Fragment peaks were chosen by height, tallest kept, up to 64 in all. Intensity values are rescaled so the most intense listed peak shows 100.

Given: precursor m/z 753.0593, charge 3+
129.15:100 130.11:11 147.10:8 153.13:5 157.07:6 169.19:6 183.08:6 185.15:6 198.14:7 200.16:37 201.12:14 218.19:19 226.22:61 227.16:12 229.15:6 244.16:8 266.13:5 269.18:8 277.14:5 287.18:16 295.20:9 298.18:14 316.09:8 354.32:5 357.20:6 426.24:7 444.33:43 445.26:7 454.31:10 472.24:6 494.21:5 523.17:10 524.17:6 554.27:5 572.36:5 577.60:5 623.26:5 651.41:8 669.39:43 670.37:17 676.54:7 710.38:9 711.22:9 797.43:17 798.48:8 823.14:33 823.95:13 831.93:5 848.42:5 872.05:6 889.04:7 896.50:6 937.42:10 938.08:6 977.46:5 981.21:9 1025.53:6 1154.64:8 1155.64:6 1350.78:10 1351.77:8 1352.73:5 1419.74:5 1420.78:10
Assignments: y1-H2O at 129.15; y1 at 147.10; b2-NH3 at 183.08; b2 at 200.16; y2 at 218.19; b3-H2O at 269.18; b3 at 287.18; y4-H2O at 426.24; y4 at 444.33; y4 isotope at 445.26; y5-H2O at 554.27; y5 at 572.36; y6-H2O at 651.41; y6 at 669.39; y6 isotope at 670.37; y13-H3PO4^2+ at 710.38; y7 at 797.43; y7 isotope at 798.48; y15-H3PO4^2+ or y14^2+ at 823.14; y15^2+ at 872.05; y8 at 896.50; y16^2+ at 937.42; y9 at 1025.53; y10 at 1154.64; y10 isotope at 1155.64; y12 at 1350.78; y12 isotope at 1351.77; y13-H3PO4 at 1419.74
Putative peptide: AKSPMPKS(ph)PVEEVKPKPEAK
Probability correct: 98%
Modified residues: phosphorylation on S8 | Theoretical neutral mass: 2256.1589 Da | Residues whose order the peaks leave open: A1-K2, P6-S8, P9-V10, P17-E18

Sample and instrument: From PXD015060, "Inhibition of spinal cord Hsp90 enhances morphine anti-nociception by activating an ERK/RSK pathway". The sample is from Mus musculus. The sample: material: spinal cord lysate; extract: SDS-PAGE gel slice, in-gel trypsin digest. The data come from Orbitrap Fusion Lumos. Fragment tolerance: 0.5 m/z.